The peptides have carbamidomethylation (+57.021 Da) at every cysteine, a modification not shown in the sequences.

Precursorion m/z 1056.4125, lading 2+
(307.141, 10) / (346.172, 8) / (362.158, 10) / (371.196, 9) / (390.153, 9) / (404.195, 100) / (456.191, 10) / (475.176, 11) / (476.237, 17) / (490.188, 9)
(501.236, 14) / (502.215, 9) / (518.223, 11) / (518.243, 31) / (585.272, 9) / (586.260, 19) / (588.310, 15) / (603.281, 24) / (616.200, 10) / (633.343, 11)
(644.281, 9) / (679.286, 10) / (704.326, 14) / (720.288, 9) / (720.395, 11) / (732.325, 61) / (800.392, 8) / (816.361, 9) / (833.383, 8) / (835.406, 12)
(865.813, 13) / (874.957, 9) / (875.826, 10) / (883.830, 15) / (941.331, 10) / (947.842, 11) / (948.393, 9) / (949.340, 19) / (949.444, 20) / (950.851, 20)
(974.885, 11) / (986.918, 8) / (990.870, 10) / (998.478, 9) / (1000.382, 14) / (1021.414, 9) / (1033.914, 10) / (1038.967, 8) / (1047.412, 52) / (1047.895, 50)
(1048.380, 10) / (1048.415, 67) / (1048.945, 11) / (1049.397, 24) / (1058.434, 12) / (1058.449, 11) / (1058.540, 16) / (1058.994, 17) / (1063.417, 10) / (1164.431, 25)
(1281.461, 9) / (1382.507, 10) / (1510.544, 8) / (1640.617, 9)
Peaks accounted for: 307.141 (y2 +CK); 404.195 (y3 +P); 518.243 (y4 +N); 704.326 (y5 +W); 1049.397 (y8 +DDD); 1164.431 (y9 +D); 883.830 (y14²⁺); 949.340 (y15²⁺ +M); 603.281 (b5); 732.325 (b6 +E); 833.383 (b7 +T); 948.393 (b8 +D); 1063.417 (b9 +D); 990.870 (y16-H2O²⁺); 585.272 (b5-H2O); 586.260 (b5-NH3); 1047.412 (prec-H2O²⁺); 1047.895 (prec-NH3²⁺)
Proposed peptide: LTMQEETDDDDDWNPCK - confident, 99%
PTMs: only the fixed ones
Calculated monoisotopic mass: 2110.8096 Da
Matched intensity: 46%
Bond coverage: 11 of 16

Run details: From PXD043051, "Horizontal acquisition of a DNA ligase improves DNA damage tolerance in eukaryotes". The sample was sourced from Adineta vaga. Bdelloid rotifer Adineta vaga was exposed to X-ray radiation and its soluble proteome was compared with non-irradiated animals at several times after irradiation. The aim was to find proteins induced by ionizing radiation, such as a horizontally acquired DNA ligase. Recorded for this sample: material: whole animal soluble protein extract. The peptides come from proteins digested with trypsin. Mass spectrometer: timsTOF Pro.